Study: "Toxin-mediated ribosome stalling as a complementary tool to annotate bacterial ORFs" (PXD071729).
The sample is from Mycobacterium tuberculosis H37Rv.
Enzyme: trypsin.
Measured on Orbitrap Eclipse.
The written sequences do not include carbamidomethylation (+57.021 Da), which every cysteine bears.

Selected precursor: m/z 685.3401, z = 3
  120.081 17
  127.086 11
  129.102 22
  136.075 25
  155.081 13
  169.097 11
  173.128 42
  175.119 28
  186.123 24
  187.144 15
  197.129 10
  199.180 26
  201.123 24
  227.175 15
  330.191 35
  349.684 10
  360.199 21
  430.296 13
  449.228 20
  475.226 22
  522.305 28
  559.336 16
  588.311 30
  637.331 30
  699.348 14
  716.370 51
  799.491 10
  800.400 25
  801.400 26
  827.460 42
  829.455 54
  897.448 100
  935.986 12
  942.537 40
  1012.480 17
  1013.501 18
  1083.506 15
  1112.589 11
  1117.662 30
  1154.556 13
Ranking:
* TVIGSLDDVAADPYDAYLR, probability 99%
Modified residues: none | Elemental formula: C91H140N22O32 | Calculated mass: 2053.0004 Da | Intensity explained: 40% | Bonds covered: 10 of 18 | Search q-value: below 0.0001 | From protein: 2,3,4,5-tetrahydropyridine-2,6-dicarboxylate N-succinyltransferase (dapD, P9WP21) | Residues: 70-88 | Organism: Mycobacterium tuberculosis | Precursor neutral mass: 2052.998 Da | Order not shown by the fragments: T1-V2, I3-D8, A16-L18
Explained peaks: 136.075 -> Y immonium, 173.128 -> a2, 175.119 -> y1, 201.123 -> b2, 449.228 -> y7^2, 522.305 -> y4, 637.331 -> y5, 800.400 -> y6, 801.400 -> b8, 897.448 -> y7, 1012.480 -> y8, 1083.506 -> y9, 1154.556 -> y10
Likely interfering peptide: ILTATVDNANVLLQIDNAR, charge 3, m/z 685.38; its peaks: 227.175 -> b2, 360.199 -> y3, 475.226 -> y4, 588.311 -> y5, 716.370 -> y6, 829.455 -> y7, 942.537 -> y8, 1112.589 -> b11